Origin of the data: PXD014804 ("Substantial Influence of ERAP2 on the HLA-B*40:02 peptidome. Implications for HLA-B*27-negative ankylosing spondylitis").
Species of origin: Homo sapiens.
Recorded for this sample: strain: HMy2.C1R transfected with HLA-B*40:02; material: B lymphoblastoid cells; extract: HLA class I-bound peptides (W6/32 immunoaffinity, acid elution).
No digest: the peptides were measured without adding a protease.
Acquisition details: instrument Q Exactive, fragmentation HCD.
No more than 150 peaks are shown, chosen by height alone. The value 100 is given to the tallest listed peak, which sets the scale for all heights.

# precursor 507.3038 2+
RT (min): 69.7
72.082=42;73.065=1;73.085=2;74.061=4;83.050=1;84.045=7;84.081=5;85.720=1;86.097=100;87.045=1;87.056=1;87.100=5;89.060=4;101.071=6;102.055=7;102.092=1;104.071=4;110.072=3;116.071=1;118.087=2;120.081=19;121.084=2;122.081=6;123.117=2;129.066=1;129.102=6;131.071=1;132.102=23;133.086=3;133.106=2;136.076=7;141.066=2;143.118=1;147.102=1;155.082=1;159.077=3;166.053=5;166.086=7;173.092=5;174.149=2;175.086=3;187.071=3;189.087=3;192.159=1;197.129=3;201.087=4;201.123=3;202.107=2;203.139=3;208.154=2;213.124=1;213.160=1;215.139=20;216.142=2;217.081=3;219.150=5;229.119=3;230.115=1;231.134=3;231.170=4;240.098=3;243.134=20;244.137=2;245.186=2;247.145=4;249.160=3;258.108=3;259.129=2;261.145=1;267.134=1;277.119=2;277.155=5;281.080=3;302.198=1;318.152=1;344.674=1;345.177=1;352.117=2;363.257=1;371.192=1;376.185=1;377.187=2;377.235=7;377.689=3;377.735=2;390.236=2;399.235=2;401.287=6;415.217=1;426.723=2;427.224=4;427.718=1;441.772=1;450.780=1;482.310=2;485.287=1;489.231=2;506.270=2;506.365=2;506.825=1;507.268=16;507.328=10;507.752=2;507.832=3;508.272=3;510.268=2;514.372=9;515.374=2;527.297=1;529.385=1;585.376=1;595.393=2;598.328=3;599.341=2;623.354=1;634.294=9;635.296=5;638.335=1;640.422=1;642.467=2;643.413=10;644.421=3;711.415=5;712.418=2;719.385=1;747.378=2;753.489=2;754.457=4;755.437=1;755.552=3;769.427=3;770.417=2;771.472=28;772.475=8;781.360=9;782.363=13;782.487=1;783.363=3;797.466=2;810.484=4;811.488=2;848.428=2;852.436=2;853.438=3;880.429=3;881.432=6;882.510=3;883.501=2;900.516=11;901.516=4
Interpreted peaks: 84.045 immonium E-H2O; 86.097 immonium L/I; 87.100 immonium L/I iso1; 101.071 immonium Q; 102.055 immonium E; 132.102 y1; 133.106 y1 iso1; 215.139 a2; 216.142 a2 iso1; 230.115 int EQ-CO; 240.098 int EQ-H2O; 243.134 b2; 244.137 b2 iso1; 245.186 y2; 258.108 int EQ; 371.192 b3; 377.235 y6-H2O^2+; 377.735 y6-H2O^2+ iso1; 399.235 int EIR; 401.287 y3; 514.372 y4; 515.374 y4 iso1; 527.297 int QEIR; 643.413 y5; 644.421 y5 iso1; 769.427 b6; 771.472 y6; 772.475 y6 iso1; 882.510 b7; 900.516 y7; 901.516 y7 iso1
Possible peptides:
  IEQEIRIL [very strong]
Chemical formula: C45H80N12O14; Precursor error: +1.3 ppm; Cleavages seen: 7 of 7; Protein's organism: Homo sapiens; Stretches of unproven order: none